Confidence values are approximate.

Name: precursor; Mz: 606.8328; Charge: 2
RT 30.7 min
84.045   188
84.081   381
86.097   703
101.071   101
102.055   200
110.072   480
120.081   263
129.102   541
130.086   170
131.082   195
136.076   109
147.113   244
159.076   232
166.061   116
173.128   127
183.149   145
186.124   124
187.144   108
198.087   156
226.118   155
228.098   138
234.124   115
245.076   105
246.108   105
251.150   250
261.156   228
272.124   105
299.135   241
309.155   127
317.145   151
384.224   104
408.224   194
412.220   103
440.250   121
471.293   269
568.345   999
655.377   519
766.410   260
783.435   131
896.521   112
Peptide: ASGTLQSPPNLK 0.99
Formula: C52H89N15O18; Calculated monoisotopic mass: 1211.6510 Da; Share of listed intensity explained: 68%; Backbone bonds with an ion: 7 of 11; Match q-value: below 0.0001; Protein: A-kinase anchor 110kDa C-terminal domain-containing protein (JEQ12_015055, A0A836ALW4); Location: 90-101; Measured neutral mass: 1211.651 Da; Order not shown by the fragments: A1-S2, G3-T4, P9-L11
Interpreted peaks: 84.045 immonium Q-NH3 | 84.081 immonium K-NH3 | 86.097 immonium L/I | 101.071 immonium Q | 129.102 y1-H2O | 130.086 y1-NH3 | 131.082 a2 | 147.113 y1 | 159.076 b2 | 198.087 b3-H2O | 228.098 int SGT-H2O | 246.108 int SGT | 299.135 b4-H2O | 309.155 int PPN | 317.145 b4 | 412.220 b5-H2O | 440.250 y8-NH3^2+ | 471.293 y4 | 568.345 y5 | 655.377 y6 | 766.410 y7-NH3 | 783.435 y7 | 896.521 y8

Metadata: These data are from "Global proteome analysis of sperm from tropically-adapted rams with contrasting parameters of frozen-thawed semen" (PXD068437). Organism(s): Ovis aries. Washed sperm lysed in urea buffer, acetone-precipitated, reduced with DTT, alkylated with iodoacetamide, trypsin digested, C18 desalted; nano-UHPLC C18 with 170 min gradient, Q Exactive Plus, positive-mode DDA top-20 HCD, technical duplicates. Sample conditions: strain: hair sheep. Peptides were generated by digestion with trypsin. The mass spectrometer was Q Exactive Plus.